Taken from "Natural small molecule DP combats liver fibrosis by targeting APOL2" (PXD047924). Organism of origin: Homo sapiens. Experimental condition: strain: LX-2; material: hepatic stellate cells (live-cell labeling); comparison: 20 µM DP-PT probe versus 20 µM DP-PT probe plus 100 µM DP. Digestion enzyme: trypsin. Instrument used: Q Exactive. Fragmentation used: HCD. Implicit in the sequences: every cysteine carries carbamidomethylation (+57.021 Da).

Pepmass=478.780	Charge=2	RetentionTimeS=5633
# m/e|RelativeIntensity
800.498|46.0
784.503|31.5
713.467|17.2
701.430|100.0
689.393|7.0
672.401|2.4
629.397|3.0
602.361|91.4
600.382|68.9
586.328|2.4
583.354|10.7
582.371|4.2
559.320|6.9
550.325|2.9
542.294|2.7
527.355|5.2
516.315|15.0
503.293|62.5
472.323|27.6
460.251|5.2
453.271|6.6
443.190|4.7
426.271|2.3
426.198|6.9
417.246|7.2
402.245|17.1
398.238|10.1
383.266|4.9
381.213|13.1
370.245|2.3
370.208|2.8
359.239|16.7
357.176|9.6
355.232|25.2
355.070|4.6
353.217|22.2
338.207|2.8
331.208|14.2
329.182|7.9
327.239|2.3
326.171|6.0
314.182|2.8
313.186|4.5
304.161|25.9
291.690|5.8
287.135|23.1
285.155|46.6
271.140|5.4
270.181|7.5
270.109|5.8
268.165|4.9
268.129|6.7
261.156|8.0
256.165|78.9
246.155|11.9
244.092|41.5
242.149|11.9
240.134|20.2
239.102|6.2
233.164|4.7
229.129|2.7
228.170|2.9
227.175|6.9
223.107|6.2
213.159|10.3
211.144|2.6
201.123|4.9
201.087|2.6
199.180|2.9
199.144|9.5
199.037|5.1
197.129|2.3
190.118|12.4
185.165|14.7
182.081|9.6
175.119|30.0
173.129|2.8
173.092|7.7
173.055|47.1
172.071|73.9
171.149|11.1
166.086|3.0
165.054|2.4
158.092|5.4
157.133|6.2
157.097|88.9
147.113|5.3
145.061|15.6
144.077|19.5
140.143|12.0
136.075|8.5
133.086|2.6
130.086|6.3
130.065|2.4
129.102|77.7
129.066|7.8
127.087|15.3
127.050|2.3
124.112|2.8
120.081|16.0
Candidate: (+43.01)-EAIQLIAR
Probability correct: 0.90
Other possibilities: none close
Mods: carbamylation on the N-terminus
Matched intensity: 24%
Backbone bonds with an ion: 7 of 7
From protein: Phosphoglucomutase-1 (PGM1, P36871)
Species: Homo sapiens
Peak labels:
m/z 145.061: a1
m/z 158.092: y1-NH3
m/z 173.055: b1
m/z 175.119: y1
m/z 229.129: y2-NH3
m/z 244.092: b2
m/z 246.155: y2
m/z 313.186: int(AIQ)
m/z 329.182: a3
m/z 355.232: int(IQL)
m/z 357.176: b3
m/z 359.239: y3
m/z 426.271: int(AIQL)
m/z 472.323: y4
m/z 583.354: y5-NH3
m/z 600.382: y5
m/z 713.467: y6
m/z 784.503: y7